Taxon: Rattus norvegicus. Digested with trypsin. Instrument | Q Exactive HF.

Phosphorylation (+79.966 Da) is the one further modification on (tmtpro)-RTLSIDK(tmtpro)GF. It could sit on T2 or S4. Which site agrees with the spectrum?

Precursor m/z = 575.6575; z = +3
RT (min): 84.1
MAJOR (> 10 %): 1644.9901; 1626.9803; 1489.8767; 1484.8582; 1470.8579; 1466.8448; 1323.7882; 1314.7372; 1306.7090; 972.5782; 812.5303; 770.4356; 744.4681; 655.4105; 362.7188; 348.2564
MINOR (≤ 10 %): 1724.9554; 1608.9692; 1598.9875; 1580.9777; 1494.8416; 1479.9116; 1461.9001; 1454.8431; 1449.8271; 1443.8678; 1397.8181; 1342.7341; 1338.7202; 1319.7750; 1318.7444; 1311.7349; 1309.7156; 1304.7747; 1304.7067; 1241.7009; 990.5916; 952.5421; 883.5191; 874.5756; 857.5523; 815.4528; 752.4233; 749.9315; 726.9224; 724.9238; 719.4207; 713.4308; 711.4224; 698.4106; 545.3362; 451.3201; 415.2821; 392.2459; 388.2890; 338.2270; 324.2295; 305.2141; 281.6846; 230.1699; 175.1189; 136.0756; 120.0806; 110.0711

Answer: S4 ((tmtpro)-RTLS(ph)IDK(tmtpro)GF). ion(s): b2^2 at 281.6846 and b3^2 at 338.2270 | fits: S4 | does not fit: T2.

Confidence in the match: 99%
Assigned peaks: 120.0806 -> immonium F | 281.6846 -> b2^2 | 305.2141 -> tag ion | 338.2270 -> b3^2 | 545.3362 -> b2-NH3 | 655.4105 -> y3 | 744.4681 -> b4-H3PO4 | 752.4233 -> y4-H2O | 770.4356 -> y4 | 857.5523 -> b5-H3PO4 | 883.5191 -> y5 | 952.5421 -> y6-H3PO4 | 972.5782 -> b6-H3PO4 | 1461.9001 -> b8-H3PO4 | 1484.8582 -> b7-H2O | 1724.9554 -> prec